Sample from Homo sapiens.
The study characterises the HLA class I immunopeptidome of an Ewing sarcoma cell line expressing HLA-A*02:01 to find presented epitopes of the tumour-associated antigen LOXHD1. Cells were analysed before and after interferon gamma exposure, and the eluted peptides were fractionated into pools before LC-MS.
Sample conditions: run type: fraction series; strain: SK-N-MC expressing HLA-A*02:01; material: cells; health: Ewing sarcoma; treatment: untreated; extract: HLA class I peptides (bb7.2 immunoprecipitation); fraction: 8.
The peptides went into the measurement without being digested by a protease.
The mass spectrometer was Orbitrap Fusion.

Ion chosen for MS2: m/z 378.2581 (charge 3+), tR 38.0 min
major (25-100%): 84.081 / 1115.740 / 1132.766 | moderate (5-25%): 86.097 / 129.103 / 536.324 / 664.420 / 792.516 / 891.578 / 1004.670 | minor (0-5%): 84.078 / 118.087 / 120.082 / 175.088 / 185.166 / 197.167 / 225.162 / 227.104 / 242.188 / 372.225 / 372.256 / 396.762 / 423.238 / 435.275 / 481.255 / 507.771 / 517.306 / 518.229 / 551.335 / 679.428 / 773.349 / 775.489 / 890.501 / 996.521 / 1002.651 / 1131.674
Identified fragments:
435.275: y3 +RFL
536.324: y4 +T
664.420: y5 +K
792.516: y6 +K
396.762: y6²⁺
891.578: y7 +V
1004.670: y8 +L
242.188: b2 +KL
775.489: y6-NH3
225.162: b2-NH3
372.256: precursor-H2O³⁺
1132.766: precursor
84.081: imm K-NH3
86.097: imm L/I
120.082: imm F
Putative peptide: KLVKKTRFL [almost certain]
PTMs: none
Elemental formula: C54H97N15O11
Theoretical neutral mass: 1131.7492 Da
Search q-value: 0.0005
Source protein: Small ribosomal subunit protein mS38 (AURKAIP1, Q9NWT8)
Taxon: Homo sapiens
Precursor neutral mass: 1131.752 Da